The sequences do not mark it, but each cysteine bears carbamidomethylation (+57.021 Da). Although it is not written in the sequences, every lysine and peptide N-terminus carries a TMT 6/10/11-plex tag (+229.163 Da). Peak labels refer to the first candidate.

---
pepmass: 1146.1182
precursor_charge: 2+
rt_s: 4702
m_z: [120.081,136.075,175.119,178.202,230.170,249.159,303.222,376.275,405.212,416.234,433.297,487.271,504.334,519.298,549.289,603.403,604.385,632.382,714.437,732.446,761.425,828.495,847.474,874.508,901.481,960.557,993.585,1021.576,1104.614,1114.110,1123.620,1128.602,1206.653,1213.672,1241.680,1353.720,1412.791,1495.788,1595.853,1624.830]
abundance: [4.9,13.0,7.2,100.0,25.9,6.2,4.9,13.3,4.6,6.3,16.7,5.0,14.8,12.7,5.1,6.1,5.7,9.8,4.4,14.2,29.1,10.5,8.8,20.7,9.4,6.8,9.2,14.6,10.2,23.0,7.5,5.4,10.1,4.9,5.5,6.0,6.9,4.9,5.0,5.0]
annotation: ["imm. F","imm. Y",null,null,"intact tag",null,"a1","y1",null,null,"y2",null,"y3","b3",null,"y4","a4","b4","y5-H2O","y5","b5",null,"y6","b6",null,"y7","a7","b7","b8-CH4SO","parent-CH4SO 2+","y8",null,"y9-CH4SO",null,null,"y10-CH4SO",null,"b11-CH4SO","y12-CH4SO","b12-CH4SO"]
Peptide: TTSLELFM(ox)YLN(deam)EVAGK
Probability: 0.99
Elemental formula: C98[13C]8H169N19[15N]2O32S; Theoretical neutral mass: 2290.2172 Da; Precursor error: +2.0 ppm; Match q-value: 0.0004; Source protein: Argininosuccinate synthase (Ass1, P16460); Position in protein: 245-260; Organism: Mus musculus

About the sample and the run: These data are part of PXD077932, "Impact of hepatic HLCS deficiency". Sample species: Mus musculus. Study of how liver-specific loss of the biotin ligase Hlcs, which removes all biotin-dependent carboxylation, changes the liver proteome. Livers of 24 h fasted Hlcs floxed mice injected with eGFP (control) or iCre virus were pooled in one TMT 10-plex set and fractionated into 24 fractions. Experimental condition: run type: fraction series; material: liver; genotype: Hlcs floxed; time: 24 h fasted; tmt mix: eGFP-injected control and iCre-injected Hlcs liver knockout; fraction: 9. The digestion used trypsin. Note that the data were acquired on Orbitrap Fusion Lumos with HCD fragmentation.